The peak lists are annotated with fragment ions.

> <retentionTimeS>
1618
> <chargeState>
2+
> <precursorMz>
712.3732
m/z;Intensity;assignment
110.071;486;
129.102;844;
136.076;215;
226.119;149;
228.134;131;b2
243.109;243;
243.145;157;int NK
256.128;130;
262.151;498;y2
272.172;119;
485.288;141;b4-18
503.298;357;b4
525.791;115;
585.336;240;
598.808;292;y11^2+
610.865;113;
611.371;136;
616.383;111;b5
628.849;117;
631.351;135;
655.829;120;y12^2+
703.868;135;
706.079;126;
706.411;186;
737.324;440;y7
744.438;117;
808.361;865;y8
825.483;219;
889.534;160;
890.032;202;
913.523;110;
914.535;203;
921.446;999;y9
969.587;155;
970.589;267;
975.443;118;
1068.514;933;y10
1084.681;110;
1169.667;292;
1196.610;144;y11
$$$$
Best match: INKFLASCGIDSR [0.99]
Formula: C61H102N18O19S | Calculated monoisotopic mass: 1422.7289 Da | Mass error: +2.0 ppm | Neutral mass: 1422.732 Da

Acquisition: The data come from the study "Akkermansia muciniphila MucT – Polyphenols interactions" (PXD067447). The biological source of the sample is Akkermansia muciniphila ATCC BAA-835. Sample conditions: strain: MucT (ATCC BAA-835); material: cells; medium: basal medium; treatment: vehicle control; time: 12 h. Peptides were produced with trypsin as the protease. How were the spectra acquired? On Orbitrap Exploris 480, using HCD.